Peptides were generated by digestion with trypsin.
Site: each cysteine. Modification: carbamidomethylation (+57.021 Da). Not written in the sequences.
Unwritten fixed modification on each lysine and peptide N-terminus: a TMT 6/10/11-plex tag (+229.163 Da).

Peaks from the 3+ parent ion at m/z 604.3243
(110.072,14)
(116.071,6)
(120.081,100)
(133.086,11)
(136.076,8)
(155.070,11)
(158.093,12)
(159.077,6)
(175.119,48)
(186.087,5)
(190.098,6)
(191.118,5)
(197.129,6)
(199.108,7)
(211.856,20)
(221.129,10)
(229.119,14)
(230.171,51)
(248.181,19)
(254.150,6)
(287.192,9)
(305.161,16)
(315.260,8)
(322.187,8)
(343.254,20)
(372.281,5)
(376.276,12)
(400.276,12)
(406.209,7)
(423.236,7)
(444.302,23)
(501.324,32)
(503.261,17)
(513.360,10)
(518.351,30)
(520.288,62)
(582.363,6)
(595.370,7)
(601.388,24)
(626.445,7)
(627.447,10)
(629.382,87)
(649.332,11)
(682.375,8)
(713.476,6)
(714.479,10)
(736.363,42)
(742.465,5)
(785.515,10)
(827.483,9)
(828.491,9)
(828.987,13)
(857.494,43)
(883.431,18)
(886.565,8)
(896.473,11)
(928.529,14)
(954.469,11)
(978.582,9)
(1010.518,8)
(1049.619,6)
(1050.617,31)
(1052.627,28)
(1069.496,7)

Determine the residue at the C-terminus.
It is arginine (R).

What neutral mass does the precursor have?
That works out to 1809.951 Da: (m/z − 1.00728) × 3.

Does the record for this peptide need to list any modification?
No modification to report.

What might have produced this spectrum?
LTGQLDAFSEPTFR 99%

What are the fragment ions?
120.081  Imm-F
158.093  y1-NH3
159.077  int(TG)
175.119  y1
186.087  int(GQ)
199.108  int(PT)
229.119  int(LD)
230.171  cleaved tag
305.161  y2-NH3
315.260  a1
322.187  y2
343.254  b1
406.209  y3-NH3
423.236  y3
444.302  b2
501.324  b3
503.261  y4-NH3
520.288  y4
601.388  a4
629.382  b4
649.332  y5
736.363  y6
742.465  b5
857.494  b6
883.431  y7
928.529  b7
954.469  y8
1069.496  y9

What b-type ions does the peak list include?
b1, b2, b3, b4, b5, b6 and b7.

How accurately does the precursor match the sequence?
Compared with the calculated m/z (604.3227), the error amounts to +2.6 ppm.

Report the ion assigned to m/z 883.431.
m/z 883.431 corresponds to y7, i.e. the last 7 residues (FSEPTFR), charge 1+.

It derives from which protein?
Anti-sigma factor antagonist (Synpcc7942_2121, Q31LB8), residues 34 to 47.